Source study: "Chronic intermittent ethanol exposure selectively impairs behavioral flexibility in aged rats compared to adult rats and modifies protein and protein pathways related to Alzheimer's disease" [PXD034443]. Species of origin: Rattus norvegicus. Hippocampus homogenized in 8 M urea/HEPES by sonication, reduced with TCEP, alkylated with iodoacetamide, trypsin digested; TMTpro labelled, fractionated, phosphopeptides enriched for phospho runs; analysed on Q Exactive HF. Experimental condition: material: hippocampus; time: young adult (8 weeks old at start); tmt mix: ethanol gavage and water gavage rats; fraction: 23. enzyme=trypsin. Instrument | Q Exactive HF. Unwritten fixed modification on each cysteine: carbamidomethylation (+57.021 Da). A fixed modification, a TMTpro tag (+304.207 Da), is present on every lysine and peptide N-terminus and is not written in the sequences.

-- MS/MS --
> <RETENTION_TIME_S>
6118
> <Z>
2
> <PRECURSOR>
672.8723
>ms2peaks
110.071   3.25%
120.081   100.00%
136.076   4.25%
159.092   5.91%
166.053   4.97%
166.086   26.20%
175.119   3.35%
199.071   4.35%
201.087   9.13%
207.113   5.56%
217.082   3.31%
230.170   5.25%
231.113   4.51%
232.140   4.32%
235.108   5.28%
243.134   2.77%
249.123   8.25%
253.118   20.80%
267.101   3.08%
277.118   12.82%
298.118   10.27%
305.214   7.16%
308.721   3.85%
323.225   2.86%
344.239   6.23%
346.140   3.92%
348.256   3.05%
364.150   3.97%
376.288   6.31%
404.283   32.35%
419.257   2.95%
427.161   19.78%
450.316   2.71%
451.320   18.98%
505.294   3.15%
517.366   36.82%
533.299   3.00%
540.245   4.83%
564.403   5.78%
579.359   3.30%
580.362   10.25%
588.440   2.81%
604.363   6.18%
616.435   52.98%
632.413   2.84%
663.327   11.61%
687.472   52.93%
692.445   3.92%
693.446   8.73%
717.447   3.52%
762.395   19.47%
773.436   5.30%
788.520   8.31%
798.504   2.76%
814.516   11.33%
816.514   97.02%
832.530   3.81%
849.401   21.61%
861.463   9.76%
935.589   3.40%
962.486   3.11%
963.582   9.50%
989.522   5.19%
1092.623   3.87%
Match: VIVAEFESF (99%)
Elemental formula: C58[13C]7H98N10[15N]2O18; Mass error: +0.2 ppm; Matched intensity: 66%; Taxon: Rattus norvegicus
Interpreted peaks: 120.08 imm F, 166.09 y1, 199.07 ES-H2O internal, 201.09 AE internal, 217.08 ES internal, 235.11 y2-H2O, 249.12 EF-CO internal, 253.12 y2, 277.12 EF internal, 305.21 cleaved tag, 364.15 y3-H2O, 376.29 a1, 404.28 b1, 517.37 b2, 588.44 a3, 616.44 b3, 687.47 b4, 788.52 a5, 798.50 b5-H2O, 816.51 b5, 935.59 a6, 963.58 b6, 1092.62 b7